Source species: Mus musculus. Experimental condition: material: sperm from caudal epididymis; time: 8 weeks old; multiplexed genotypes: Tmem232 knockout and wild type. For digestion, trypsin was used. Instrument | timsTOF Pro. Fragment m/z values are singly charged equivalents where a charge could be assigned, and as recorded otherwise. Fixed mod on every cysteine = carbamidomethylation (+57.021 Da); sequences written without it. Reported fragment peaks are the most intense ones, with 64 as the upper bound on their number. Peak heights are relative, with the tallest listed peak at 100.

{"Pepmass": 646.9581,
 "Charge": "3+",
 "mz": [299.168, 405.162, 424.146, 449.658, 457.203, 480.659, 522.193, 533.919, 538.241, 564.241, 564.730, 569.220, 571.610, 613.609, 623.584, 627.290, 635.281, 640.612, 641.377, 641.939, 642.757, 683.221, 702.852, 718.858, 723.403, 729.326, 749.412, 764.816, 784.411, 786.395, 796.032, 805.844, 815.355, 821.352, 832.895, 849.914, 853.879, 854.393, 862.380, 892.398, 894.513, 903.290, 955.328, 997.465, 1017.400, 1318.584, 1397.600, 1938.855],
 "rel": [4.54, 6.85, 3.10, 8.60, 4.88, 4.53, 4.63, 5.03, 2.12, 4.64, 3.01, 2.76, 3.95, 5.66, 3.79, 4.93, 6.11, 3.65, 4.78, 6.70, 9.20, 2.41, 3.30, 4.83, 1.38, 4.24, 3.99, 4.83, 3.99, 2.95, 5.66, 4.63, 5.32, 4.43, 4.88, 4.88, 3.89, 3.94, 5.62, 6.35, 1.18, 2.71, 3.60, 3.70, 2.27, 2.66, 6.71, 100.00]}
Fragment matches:
y6	784.41
y16²⁺	862.38
b10	955.33
b14	1397.60
y16-NH3²⁺	853.88
precursor	1938.86
Likeliest peptide: SQGGSSLQDGSLELMVHR, carrying a calcium ion in place of two protons (+37.947 Da) at an undetermined site
Certainty: tentative, 40%
Observed mass: 1937.852 Da